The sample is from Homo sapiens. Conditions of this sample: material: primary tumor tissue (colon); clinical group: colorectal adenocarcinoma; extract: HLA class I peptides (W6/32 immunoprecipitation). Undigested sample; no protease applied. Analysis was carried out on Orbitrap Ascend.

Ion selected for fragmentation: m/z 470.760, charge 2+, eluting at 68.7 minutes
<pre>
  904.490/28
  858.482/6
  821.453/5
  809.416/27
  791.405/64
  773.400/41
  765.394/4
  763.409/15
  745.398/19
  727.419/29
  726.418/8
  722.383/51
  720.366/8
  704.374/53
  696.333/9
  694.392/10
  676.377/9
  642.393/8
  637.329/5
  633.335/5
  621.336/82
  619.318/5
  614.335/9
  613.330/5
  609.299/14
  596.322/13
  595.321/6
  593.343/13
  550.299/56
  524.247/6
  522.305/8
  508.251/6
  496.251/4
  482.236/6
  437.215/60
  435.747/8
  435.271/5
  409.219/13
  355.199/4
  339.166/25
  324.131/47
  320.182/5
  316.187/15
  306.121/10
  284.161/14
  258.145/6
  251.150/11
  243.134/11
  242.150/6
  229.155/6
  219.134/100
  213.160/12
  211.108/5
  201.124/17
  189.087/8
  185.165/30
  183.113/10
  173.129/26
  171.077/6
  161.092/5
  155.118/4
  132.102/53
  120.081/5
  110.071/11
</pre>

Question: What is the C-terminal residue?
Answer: Leucine or isoleucine, symbol L/I.

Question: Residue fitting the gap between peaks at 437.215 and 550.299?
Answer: With a residue mass of 113.084, leucine or isoleucine (L/I) matches the gap of 113.084.

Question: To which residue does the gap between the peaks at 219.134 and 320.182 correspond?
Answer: Delta = 101.048; match: threonine (T) (residue mass 101.048).

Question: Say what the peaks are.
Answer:
m/z 132.102: y1
m/z 219.134: y2
m/z 320.182: y3
m/z 324.131: b3
m/z 437.215: b4
m/z 550.299: b5
m/z 621.336: b6
m/z 722.383: b7
m/z 809.416: b8
m/z 201.124: y2-H2O
m/z 306.121: b3-H2O
m/z 704.374: b7-H2O
m/z 791.405: b8-H2O
m/z 409.219: a4
m/z 522.305: a5
m/z 593.343: a6
m/z 694.392: a7
m/z 161.092: internal TS-CO
m/z 171.077: internal TS-H2O
m/z 189.087: internal TS
m/z 251.150: internal HL
m/z 435.271: internal HLLA
m/z 110.071: Imm-H

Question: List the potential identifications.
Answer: GEHLLATSL
Chance of being right: 99%
Other possibilities: n/a

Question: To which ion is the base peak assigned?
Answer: Ion y2 is the peak at m/z 219.134: the last 2 residues (SL), charge 1+.

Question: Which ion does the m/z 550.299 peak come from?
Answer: At m/z 550.299: b5, corresponding to the first 5 residues (GEHLL), charge 1+.

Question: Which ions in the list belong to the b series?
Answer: b3, b4, b5, b6, b7 and b8.

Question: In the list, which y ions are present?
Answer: y1, y2 and y3.